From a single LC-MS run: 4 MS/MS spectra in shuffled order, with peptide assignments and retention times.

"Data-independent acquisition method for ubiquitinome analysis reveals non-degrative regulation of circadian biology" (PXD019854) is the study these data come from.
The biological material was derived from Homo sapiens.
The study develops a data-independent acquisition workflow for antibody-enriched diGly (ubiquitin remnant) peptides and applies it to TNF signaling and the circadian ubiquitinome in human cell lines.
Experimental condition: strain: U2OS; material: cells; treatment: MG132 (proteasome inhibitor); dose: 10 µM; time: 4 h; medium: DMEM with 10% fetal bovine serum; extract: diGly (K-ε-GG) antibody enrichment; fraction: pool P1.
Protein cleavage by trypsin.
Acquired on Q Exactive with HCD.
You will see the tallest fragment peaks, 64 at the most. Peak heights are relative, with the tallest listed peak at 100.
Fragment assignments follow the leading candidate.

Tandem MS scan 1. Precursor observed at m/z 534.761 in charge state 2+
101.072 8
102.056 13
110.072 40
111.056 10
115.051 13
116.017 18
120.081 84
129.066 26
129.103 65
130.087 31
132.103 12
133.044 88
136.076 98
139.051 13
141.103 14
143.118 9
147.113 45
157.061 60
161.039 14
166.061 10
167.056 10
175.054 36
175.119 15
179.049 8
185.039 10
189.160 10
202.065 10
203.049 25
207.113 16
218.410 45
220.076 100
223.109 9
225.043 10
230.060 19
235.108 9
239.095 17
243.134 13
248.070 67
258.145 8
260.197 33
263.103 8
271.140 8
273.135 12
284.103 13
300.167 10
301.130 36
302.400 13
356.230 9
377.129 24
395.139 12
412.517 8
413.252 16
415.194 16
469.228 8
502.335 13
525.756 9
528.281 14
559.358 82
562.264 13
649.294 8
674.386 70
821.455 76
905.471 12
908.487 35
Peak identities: y_1 = 147.11 | y_2 = 260.20 | y_3 = 502.34 | y_4 = 559.36 | y_5 = 674.39 | y_6 = 821.46 | y_7 = 908.49 | b_2 = 248.07 | b_3 = 395.14 | y_1-H2O = 129.10 | y_1-NH3 = 130.09 | b_2-H2O = 230.06 | b_3-H2O = 377.13 | a_1 = 133.04 | a_2 = 220.08 | p-H2O 2+ = 525.76 | internal SF-CO = 207.11 | internal SF = 235.11 | internal FD = 263.10 | internal GK[GG] = 300.17 | internal K[GG]L = 356.23 | internal GK[GG]L = 413.25 | internal DGK[GG] = 415.19 | internal DGK[GG]L = 528.28 | internal FDGK[GG] = 562.26 | imm. F = 120.08
Suggested sequence: C[Carbamidomethyl]SFDGK[GG]LK (99%)
RT: 25.1 min

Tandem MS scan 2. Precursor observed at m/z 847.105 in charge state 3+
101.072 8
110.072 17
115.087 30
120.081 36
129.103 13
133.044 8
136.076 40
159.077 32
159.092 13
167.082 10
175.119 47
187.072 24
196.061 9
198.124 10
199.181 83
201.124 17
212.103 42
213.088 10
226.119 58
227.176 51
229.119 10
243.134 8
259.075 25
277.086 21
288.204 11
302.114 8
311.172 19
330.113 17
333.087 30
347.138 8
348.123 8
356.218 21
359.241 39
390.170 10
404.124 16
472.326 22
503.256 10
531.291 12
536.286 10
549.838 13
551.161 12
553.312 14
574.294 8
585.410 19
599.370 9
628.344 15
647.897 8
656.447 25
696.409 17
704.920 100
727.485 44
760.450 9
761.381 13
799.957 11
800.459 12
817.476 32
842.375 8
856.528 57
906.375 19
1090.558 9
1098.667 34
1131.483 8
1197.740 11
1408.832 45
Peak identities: y_1 = 175.12 | y_2 = 288.20 | y_3 = 359.24 | y_4 = 472.33 | y_5 = 585.41 | y_6 = 656.45 | y_7 = 727.49 | y_8 = 856.53 | y_9 = 1098.67 | y_9 2+ = 549.84 | y_10 = 1197.74 | y_10 2+ = 599.37 | y_12 = 1408.83 | y_12 2+ = 704.92 | y_14 2+ = 817.48 | b_2 = 227.18 | b_3 = 356.22 | b_4 = 503.26 | b_5 = 574.29 | b_8 = 906.38 | b_10 = 1131.48 | y_12-NH3 2+ = 696.41 | b_8-CH4SO = 842.38 | a_2 = 199.18 | internal PQ-CO = 198.12 | internal PN = 212.10 | internal DP = 213.09 | internal PQ = 226.12 | internal LE = 243.13 | internal EM[Oxidation]-H2O = 259.08 | internal EM[Oxidation] = 277.09 | internal PNV = 311.17 | internal EM[Oxidation]A-H2O = 330.11 | internal C[Carbamidomethyl]GD = 333.09 | internal EM[Oxidation]A = 348.12 | internal LEM[Oxidation] = 390.17 | internal AC[Carbamidomethyl]GD = 404.12 | internal PQPNV = 536.29 | internal PNVK[GG] = 553.31 | imm. Q = 101.07 | imm. C(cam) = 133.04
Suggested sequence: LLEM[Oxidation]AC[Carbamidomethyl]GDPQPNVK[GG]EAALIALR (99%)
RT: 77.7 min

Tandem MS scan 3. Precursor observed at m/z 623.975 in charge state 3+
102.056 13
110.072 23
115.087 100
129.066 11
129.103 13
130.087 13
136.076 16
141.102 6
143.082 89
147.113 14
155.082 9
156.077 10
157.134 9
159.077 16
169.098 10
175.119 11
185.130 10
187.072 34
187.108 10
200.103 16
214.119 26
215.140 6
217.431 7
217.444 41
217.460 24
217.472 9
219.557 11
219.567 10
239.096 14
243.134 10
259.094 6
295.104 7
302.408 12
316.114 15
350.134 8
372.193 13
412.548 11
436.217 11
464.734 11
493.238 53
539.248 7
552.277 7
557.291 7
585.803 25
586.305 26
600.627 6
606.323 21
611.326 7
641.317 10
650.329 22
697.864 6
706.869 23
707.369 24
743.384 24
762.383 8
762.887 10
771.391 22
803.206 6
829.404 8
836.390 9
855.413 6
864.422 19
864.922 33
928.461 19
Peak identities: y_1 = 175.12 | y_4 = 436.22 | y_5 = 493.24 | y_6 = 606.32 | y_7 = 743.38 | y_7 2+ = 372.19 | y_9 = 928.46 | y_9 2+ = 464.73 | y_10 2+ = 585.80 | y_11 2+ = 650.33 | y_12 2+ = 706.87 | y_13 2+ = 771.39 | y_15 2+ = 864.42 | b_2 = 143.08 | b_3 = 200.10 | y_11-H2O 2+ = 641.32 | y_12-H2O 2+ = 697.86 | y_13-H2O 2+ = 762.38 | y_15-H2O 2+ = 855.41 | a_2 = 115.09 | internal AG = 129.07 | internal GE-CO = 159.08 | internal GE = 187.07 | internal EL-CO = 215.14 | internal EL = 243.13 | internal EE = 259.09 | internal GEE = 316.11 | imm. E = 102.06 | imm. H = 110.07 | y_10 2+ iso1 = 586.31 | y_12 2+ iso1 = 707.37 | y_13-H2O 2+ iso1 = 762.89 | y_15 2+ iso1 = 864.92
Suggested sequence: AAGEELEK[GG]GQHLGSSSR (99%)
RT: 24.1 min

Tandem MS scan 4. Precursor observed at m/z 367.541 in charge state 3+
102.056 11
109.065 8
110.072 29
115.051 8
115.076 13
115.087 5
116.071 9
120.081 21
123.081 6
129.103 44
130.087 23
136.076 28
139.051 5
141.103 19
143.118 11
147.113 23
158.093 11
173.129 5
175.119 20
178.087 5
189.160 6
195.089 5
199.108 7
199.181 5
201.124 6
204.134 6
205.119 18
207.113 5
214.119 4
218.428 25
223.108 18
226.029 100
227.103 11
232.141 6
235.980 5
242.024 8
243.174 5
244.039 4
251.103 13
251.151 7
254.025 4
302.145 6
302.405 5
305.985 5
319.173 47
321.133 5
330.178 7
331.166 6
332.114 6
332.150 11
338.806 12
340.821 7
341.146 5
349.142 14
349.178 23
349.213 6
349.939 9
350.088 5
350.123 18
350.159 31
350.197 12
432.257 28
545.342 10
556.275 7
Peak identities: y_1 = 175.12 | y_2 = 232.14 | y_3 = 319.17 | y_4 = 432.26 | y_5 = 545.34 | b_2 = 330.18 | b_3 2+ = 214.12 | b_4 = 556.28 | y_1-NH3 = 158.09 | y_3-NH3 = 302.15 | imm. E = 102.06
Suggested sequence: K[GG]SPEIISGR (99%)
RT: 23.1 min